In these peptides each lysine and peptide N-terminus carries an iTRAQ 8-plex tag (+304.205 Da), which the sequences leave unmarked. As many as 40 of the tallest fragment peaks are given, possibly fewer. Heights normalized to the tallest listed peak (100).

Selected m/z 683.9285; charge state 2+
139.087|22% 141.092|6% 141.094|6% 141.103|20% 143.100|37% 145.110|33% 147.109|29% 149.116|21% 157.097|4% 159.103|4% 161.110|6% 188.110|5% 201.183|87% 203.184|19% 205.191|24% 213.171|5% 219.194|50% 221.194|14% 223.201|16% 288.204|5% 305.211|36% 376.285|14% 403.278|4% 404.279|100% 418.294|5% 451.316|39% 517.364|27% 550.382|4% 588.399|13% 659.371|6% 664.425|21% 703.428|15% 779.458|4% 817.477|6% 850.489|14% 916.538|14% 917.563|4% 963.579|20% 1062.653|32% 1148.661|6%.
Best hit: VIADNVK - 0.99
PTMs: only the fixed ones | Molecular formula: C47[13C]14H107N15[15N]2O17 | Monoisotopic mass: 1365.8441 Da | Mass error: -1.2 ppm | Matched intensity: 41% | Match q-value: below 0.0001 | Protein: Triosephosphate isomerase (A0A3Q1F0Y5) | Taxon: Acanthochromis polyacanthus | Precursor neutral mass: 1365.842 Da | Residues whose order the peaks leave open: none
Peak assignments: intact tag at 305.211, a1 at 376.285, b1 at 404.279, y1 at 451.316, b2 at 517.364, y2 at 550.382, b3 at 588.399, y3 at 664.425, b4 at 703.428, y4 at 779.458, b5 at 817.477, y5 at 850.489, b6 at 916.538, y6 at 963.579

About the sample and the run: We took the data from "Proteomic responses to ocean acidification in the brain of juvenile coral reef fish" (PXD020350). organism=Acanthochromis polyacanthus. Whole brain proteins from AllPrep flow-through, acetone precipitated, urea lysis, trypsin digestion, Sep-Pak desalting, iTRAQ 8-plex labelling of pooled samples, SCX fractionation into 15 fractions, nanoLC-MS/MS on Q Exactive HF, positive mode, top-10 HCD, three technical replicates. Conditions of this sample: material: whole brain; time: juvenile, 5 weeks old; extract: protein, tryptic peptides, SCX fractionated; mixed channels: control and elevated CO2 (short-term, long-term, inter-generational) for sensitive and tolerant parental phenotypes. The digest was prepared with trypsin. Acquired on Q Exactive HF.